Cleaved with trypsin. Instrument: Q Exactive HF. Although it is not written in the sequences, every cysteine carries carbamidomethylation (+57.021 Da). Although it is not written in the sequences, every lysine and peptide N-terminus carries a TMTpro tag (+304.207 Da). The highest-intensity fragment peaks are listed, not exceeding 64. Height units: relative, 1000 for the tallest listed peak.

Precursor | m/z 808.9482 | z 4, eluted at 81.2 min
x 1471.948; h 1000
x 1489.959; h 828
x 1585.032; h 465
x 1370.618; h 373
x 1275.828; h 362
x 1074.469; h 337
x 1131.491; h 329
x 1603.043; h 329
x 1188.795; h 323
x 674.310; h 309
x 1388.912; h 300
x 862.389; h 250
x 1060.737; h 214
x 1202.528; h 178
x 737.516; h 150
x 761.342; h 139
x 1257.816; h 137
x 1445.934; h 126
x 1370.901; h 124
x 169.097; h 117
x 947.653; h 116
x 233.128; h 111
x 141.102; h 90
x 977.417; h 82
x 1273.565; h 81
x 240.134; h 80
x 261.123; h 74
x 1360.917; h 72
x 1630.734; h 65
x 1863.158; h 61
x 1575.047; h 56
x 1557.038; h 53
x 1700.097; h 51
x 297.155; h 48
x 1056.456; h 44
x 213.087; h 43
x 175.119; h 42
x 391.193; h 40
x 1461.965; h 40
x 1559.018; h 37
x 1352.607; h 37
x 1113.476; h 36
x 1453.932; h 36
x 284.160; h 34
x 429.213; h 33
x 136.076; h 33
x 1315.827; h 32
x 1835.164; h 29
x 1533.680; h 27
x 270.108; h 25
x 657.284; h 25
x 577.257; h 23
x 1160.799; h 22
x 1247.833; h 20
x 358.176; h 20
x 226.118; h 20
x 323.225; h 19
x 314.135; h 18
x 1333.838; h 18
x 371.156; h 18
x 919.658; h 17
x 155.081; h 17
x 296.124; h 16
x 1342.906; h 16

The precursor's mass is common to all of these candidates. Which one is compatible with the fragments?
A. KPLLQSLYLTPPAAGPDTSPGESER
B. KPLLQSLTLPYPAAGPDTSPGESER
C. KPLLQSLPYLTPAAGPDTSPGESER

Select B (KPLLQSLTLPYPAAGPDTSPGESER). For the b and y ions, the match counts are 19 for A, 24 for B and 19 for C.

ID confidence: very high
Identified fragments: y1 (175.119), y3 (391.193), y5 (577.257), y6 (674.310), y7 (761.342), y8 (862.389), y9 (977.417), y10 (1074.469), y11 (1131.491), y12 (1202.528), y13 (1273.565), y14 (1370.618), y15 (1533.680), y16 (1630.734), b1 (737.516), b3 (947.653), b4 (1060.737), b5 (1188.795), b6 (1275.828), b7 (1388.912), b8 (1489.959), b9 (1603.043), b10 (1700.097), b11 (1863.158), y6-NH3 (657.284), y10-H2O (1056.456), y11-H2O (1113.476), y14-H2O (1352.607), b6-H2O (1257.816), b7-H2O (1370.901), b8-H2O (1471.948), b9-H2O (1585.032), a3 (919.658), a5 (1160.799), a6 (1247.833), a7 (1360.917), a8 (1461.965), a9 (1575.047), a11 (1835.164), internal PA-CO (141.102), internal GP (155.081), internal PA (169.097), internal PD (213.087), internal AGP (226.118), internal PY-CO (233.128), internal PAA (240.134), internal PY (261.123), internal GPD (270.108), internal PDT-H2O (296.124), internal PAAG (297.155), internal PDT (314.135), internal PYP (358.176), internal GPDT (371.156), internal PYPA (429.213), immonium Y (136.076)